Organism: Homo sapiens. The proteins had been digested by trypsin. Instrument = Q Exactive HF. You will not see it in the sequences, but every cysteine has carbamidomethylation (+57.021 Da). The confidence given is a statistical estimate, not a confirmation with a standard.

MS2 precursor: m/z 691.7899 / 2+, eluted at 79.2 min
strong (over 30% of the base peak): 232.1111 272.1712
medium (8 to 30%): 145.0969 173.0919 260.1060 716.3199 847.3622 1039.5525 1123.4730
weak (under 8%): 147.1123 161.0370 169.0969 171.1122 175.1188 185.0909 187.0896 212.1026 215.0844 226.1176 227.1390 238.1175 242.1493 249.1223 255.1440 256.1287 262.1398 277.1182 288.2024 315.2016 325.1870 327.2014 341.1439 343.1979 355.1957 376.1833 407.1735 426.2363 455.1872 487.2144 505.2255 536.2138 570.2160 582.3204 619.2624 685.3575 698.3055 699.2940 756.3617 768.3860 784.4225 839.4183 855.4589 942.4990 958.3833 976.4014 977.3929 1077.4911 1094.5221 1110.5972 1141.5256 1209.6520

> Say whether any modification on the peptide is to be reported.
The answer is no.

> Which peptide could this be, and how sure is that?
CVFEMPNENDK
Match confidence: 0.99
Lower-ranked matches: none found

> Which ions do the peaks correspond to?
{"y1": 147.1123, "a2": 232.1111, "b2": 260.1060, "y2": 262.1398, "internal PNE": 341.1439, "y3": 376.1833, "b3": 407.1735, "internal PNEN": 455.1872, "y4-H2O": 487.2144, "y4": 505.2255, "b4": 536.2138, "internal PNEND": 570.2160, "y5": 619.2624, "y6-H2O": 698.3055, "y6-NH3": 699.2940, "y6": 716.3199, "y7": 847.3622, "y8-H2O": 958.3833, "y8": 976.4014, "y9": 1123.4730}

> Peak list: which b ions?
b2, b3 and b4.

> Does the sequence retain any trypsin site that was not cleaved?
No.

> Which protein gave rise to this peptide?
Vesicle-associated membrane protein-associated protein A (VAPA, Q9P0L0), residues 128 to 138.